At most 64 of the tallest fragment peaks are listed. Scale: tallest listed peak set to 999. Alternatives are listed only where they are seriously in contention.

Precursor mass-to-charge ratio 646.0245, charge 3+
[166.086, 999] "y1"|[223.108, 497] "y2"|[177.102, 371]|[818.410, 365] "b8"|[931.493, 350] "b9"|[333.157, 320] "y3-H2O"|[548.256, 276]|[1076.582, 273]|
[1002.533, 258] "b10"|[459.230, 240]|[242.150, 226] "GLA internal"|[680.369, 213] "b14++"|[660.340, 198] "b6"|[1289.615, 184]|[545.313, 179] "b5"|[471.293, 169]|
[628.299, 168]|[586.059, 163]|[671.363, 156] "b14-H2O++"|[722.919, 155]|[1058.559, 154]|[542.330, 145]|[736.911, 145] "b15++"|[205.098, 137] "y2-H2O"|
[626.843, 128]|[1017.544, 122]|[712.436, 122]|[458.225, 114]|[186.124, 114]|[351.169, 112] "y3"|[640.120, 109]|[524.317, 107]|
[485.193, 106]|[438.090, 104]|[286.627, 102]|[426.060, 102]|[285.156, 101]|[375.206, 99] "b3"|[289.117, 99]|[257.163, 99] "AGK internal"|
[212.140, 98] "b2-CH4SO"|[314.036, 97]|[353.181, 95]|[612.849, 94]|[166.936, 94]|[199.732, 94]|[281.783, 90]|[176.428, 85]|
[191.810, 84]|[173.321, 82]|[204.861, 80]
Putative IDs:
* KM(ox)VGLDTGLAGKTAIIQGF, probability 0.99
PTMs: oxidation on M2
Formula: C86H146N22O26S
Error: +0.9 ppm
Explained intensity: 49%
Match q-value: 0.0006
Protein match: Glutamate dehydrogenase (gdh-1, Q23621)
Neutral mass: 1935.052 Da
Stretches of unproven order: K1-V3, G4-L5, T7-G8, G11-A14

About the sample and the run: Sample organism: Caenorhabditis elegans. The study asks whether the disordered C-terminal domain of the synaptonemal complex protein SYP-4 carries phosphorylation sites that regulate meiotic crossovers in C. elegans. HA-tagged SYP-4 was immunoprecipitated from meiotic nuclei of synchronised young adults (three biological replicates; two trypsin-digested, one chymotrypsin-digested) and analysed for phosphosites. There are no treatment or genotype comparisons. Recorded for this sample: strain: syp-4::ha(ie29); gfp::cosa-1(meIs8); genotype: HA-tagged SYP-4, GFP-tagged COSA-1; material: meiotic nuclei from germline; time: young adult (48 hours after L1); medium: peptone-enriched nematode growth medium with E. coli OP50; treatment: bait: anti-HA antibody (SYP-4::HA); extract: anti-HA immunoprecipitation, in-gel digestion. The digestion used chymotrypsin.